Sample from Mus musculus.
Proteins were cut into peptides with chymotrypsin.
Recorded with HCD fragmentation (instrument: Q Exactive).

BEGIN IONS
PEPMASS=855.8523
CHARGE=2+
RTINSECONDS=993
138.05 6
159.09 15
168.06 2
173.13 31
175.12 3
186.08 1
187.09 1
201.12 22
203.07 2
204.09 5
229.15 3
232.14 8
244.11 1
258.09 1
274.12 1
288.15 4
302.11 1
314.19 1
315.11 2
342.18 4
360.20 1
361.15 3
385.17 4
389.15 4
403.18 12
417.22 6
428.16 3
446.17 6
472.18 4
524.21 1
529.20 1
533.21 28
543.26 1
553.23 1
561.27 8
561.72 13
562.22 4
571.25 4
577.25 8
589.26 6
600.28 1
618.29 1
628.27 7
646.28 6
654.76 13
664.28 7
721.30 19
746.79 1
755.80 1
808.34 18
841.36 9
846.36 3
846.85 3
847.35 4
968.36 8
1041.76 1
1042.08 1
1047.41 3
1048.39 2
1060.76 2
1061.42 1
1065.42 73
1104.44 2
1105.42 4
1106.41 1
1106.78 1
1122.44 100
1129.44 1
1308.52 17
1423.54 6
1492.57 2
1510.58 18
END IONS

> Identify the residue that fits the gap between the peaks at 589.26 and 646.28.
The distance between the peaks is 57.02, which fits the residue mass of glycine (G), 57.02.

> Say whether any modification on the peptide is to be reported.
Yes, report carbamidomethylation on C8 and carbamidomethylation on C12.

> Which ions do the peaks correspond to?
175.12 is y1; 232.14 is y2; 360.20 is y3; 417.22 is y4; 577.25 is y5; 664.28 is y6; 721.30 is y7; 808.34 is y8; 968.36 is y9; 1065.42 is y10; 533.21 is y10++; 1122.44 is y11; 561.72 is y11++; 1308.52 is y12; 654.76 is y12++; 1423.54 is y13; 1510.58 is y14; 755.80 is y14++; 201.12 is b2; 288.15 is b3; 403.18 is b4; 589.26 is b5; 646.28 is b6; 1047.41 is b10; 1048.39 is y10-NH3; 524.21 is y10-H2O++; 1104.44 is y11-H2O; 1105.42 is y11-NH3; 1492.57 is y14-H2O; 746.79 is y14-H2O++; 385.17 is b4-H2O; 571.25 is b5-H2O; 628.27 is b6-H2O; 173.13 is a2; 561.27 is a5; 618.29 is a6; 846.85 is precursor-H2O++; 203.07 is SD internal; 244.11 is WG internal; 258.09 is PC[Carbamidomethyl] internal; 274.12 is DW-CO internal; 302.11 is DW internal; 315.11 is GPC[Carbamidomethyl] internal; 389.15 is SDW internal; 446.17 is SDWG internal; 159.09 is immonium W; 847.35 is precursor-H2O++ isotope

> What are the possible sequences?
TVSDWGPC[Carbamidomethyl]SGSC[Carbamidomethyl]GQGR
Assignment confidence: 0.99

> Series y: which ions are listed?
y1, y2, y3, y4, y5, y6, y7, y8, y9, y10, y11, y12, y13 and y14.

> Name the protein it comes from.
ADAMTS-like protein 2 (Adamtsl2, Q7TSK7), residues 748 to 763.